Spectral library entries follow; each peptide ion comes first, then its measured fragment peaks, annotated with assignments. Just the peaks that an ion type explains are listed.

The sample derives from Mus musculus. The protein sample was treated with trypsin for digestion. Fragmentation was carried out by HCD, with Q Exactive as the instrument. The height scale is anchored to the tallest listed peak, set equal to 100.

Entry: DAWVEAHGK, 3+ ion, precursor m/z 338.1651
72.081	56	immonium V
84.045	14	immonium E-H2O
84.081	30	immonium K-NH3
88.039	19	a(1)
102.055	8	immonium E
110.071	30	immonium H
129.102	25	y(1)-H2O
130.086	10	y(1)-NH3
147.112	12	y(1)
159.076	100	a(2)
159.091	83	immonium W
169.060	8	b(2)-H2O
181.108	4	internal AH-CO
187.070	19	b(2)
195.087	5	internal HG
201.122	16	internal VE-CO
204.133	14	y(2)
209.102	9	internal AH
229.117	7	internal VE
230.128	5	internal AW-CO
258.123	4	internal AW
258.159	19	internal WV-CO
262.133	6	y(5)-H2O²⁺
266.123	3	internal AHG
286.154	3	internal WV
320.673	13	y(6)²⁺
323.181	3	y(3)-H2O
341.192	20	y(3)
395.166	4	internal EAHG
405.199	8	y(7)-NH3²⁺
412.229	22	y(4)
437.213	4	internal VEAH
523.260	10	y(5)-H2O
541.271	35	y(5)
640.339	16	y(6)
Estimated probability: 99%

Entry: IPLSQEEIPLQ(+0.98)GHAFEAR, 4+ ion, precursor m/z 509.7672
158.091	10	y(1)-NH3
173.128	14	internal LS-CO
175.118	49	y(1)
183.148	92	a(2)
191.117	14	internal AF-CO
195.087	11	internal GH
201.123	10	internal LS
211.143	60	b(2)
215.138	13	internal EI-CO
216.097	11	internal SQ
219.112	8	internal AF
241.081	16	internal EE-H2O
243.132	7	internal EI
246.155	67	y(2)
258.108	7	internal QE
259.091	9	internal EE
280.165	7	internal PLS-H2O
297.155	9	y(5)²⁺
298.174	12	internal PLS
324.130	7	internal Q(+0.98)GH
324.227	13	b(3)
340.186	14	internal EIP
345.140	9	internal SQE
365.684	19	y(6)²⁺
375.198	16	y(3)
376.192	23	y(10)³⁺
394.195	31	y(7)²⁺
397.209	7	internal PLQ(+0.98)G
411.259	12	b(4)
426.232	15	internal PLSQ
449.711	18	y(8)-H2O²⁺
458.715	34	y(8)²⁺
515.258	41	y(9)²⁺
521.305	9	b(5)-H2O
522.266	57	y(4)
534.264	12	internal PLQ(+0.98)GH
539.318	18	b(5)
554.782	7	y(10)-H2O²⁺
555.276	31	y(10)-NH3²⁺
563.784	83	y(10)²⁺
593.303	100	y(5)
640.363	9	a(6)
668.360	41	b(6)
684.318	39	internal PLSQEE
730.360	31	y(6)
769.405	19	a(7)
787.382	78	y(7)
797.402	74	b(7)
898.411	10	y(8)-H2O
916.424	81	y(8)
1029.507	21	y(9)
Estimated probability: 98%

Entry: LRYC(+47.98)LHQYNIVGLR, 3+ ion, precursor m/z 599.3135
136.075	22	immonium Y
158.092	7	y(1)-NH3
175.118	28	y(1)
223.154	11	internal LH-CO
228.133	4	internal NI
251.149	51	internal LH
253.165	100	b(2)-NH3
266.124	17	internal HQ
270.192	62	b(2)
278.112	4	internal YN
288.202	4	y(2)
320.170	8	internal RY
328.198	8	y(3)-NH3
345.223	40	y(3)
379.207	14	internal LHQ
402.143	6	internal C(+47.98)LH
405.260	11	a(3)
427.266	4	y(4)-NH3
433.255	18	b(3)
444.292	51	y(4)
471.163	3	internal RYC(+47.98)
481.728	6	b(7)²⁺
530.202	3	internal C(+47.98)LHQ
541.790	6	y(9)-NH3²⁺
543.228	5	internal HQYN
550.302	59	y(9)²⁺
557.376	25	y(5)
565.205	5	internal YC(+47.98)LH
584.247	9	b(4)
606.843	17	y(10)²⁺
669.338	7	a(5)
671.417	48	y(6)
697.333	4	b(5)
806.396	4	a(6)
817.454	3	y(7)-NH3
834.395	6	b(6)
834.480	60	y(7)
945.512	18	y(8)-NH3
962.539	73	y(8)
Estimated probability: 90%